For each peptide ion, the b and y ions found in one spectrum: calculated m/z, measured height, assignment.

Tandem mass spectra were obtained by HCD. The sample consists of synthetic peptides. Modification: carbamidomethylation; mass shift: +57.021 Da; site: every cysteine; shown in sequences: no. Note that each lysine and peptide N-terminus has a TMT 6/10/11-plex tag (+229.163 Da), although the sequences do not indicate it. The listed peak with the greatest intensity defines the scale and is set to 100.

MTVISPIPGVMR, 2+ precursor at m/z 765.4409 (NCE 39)
```
(175.119, 73.0%) <y1>
(306.159, 8.0%) <y2>
(361.211, 81.0%) <b1>
(462.258, 97.0%) <b2>
(559.302, 51.0%) <y5>
(561.327, 100.0%) <b3>
(672.386, 4.0%) <y6>
(674.411, 63.0%) <b4>
(761.443, 63.0%) <b5>
(769.439, 47.0%) <y7>
(856.471, 55.0%) <y8>
(858.496, 7.0%) <b6>
(969.555, 45.0%) <y9>
(971.580, 34.0%) <b7>
(1068.632, 25.0%) <b8>
(1125.654, 7.0%) <b9>
(1169.671, 40.0%) <y11>
(1355.763, 5.0%) <b11>
```

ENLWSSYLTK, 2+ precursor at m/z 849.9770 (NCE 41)
```
(359.213, 51.0%) <b1>
(376.276, 48.0%) <y1>
(473.256, 100.0%) <b2>
(477.323, 43.0%) <y2>
(586.340, 68.0%) <b3>
(590.407, 24.0%) <y3>
(753.471, 14.0%) <y4>
(772.419, 30.0%) <b4>
(840.503, 17.0%) <y5>
(859.451, 21.0%) <b5>
(927.535, 27.0%) <y6>
(946.483, 19.0%) <b6>
(1109.547, 10.0%) <b7>
(1113.614, 11.0%) <y7>
(1222.631, 6.0%) <b8>
(1226.698, 3.0%) <y8>
(1323.678, 3.0%) <b9>
(1340.741, 3.0%) <y9>
```

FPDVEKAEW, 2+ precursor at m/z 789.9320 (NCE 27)
```
(377.239, 46.0%) <b1>
(474.291, 1.0%) <b2>
(587.847, 9.0%) <b6^2>
(589.318, 29.0%) <b3>
(601.816, 6.0%) <y8^2>
(623.366, 16.0%) <b7^2>
(687.887, 56.0%) <b8^2>
(688.387, 7.0%) <b4>
(762.435, 9.0%) <y4>
(817.429, 10.0%) <b5>
(891.477, 6.0%) <y5>
(990.546, 39.0%) <y6>
(1105.573, 4.0%) <y7>
(1202.625, 100.0%) <y8>
```

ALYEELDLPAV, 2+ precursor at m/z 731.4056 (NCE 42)
```
(118.086, 4.0%) <y1>
(189.123, 26.0%) <y2>
(286.176, 92.0%) <y3>
(301.207, 74.0%) <b1>
(399.260, 2.0%) <y4>
(414.291, 87.0%) <b2>
(577.355, 67.0%) <b3>
(706.397, 80.0%) <b4>
(835.440, 90.0%) <b5>
(948.524, 16.0%) <b6>
(1063.551, 100.0%) <b7>
(1176.635, 3.0%) <b8>
```

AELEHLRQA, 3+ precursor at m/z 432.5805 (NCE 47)
```
(218.114, 5.0%) <y2>
(301.207, 70.0%) <b1>
(312.682, 3.0%) <y5^2>
(374.215, 12.0%) <y3>
(405.221, 3.0%) <b5^2>
(430.250, 100.0%) <b2>
(487.299, 19.0%) <y4>
(543.334, 15.0%) <b3>
(624.358, 5.0%) <y5>
(672.377, 8.0%) <b4>
(753.400, 2.0%) <y6>
```

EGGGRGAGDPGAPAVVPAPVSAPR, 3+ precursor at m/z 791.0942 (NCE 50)
```
(172.108, 6.0%) <y3^2>
(175.119, 20.0%) <y1>
(272.172, 22.0%) <y2>
(313.685, 2.0%) <y6^2>
(343.209, 6.0%) <y3>
(343.693, 6.0%) <b5^2>
(359.213, 15.0%) <b1>
(372.204, 2.0%) <b6^2>
(416.234, 7.0%) <b2>
(430.241, 13.0%) <y4>
(436.233, 3.0%) <b8^2>
(473.256, 9.0%) <b3>
(493.746, 100.0%) <b9^2>
(529.309, 8.0%) <y5>
(530.277, 14.0%) <b4>
(542.273, 2.0%) <b10^2>
(570.783, 10.0%) <b11^2>
(606.302, 14.0%) <b12^2>
(626.362, 17.0%) <y6>
(654.828, 8.0%) <b13^2>
(686.378, 4.0%) <b5>
(690.347, 8.0%) <b14^2>
(697.399, 6.0%) <y7>
(739.881, 2.0%) <b15^2>
(743.400, 2.0%) <b6>
(794.452, 34.0%) <y8>
(871.458, 5.0%) <b8>
(893.520, 7.0%) <y9>
(986.485, 42.0%) <b9>
(992.589, 3.0%) <y10>
(1063.626, 2.0%) <y11>
(1140.560, 3.0%) <b11>
(1160.679, 5.0%) <y12>
(1211.597, 4.0%) <b12>
(1385.790, 5.0%) <y15>
```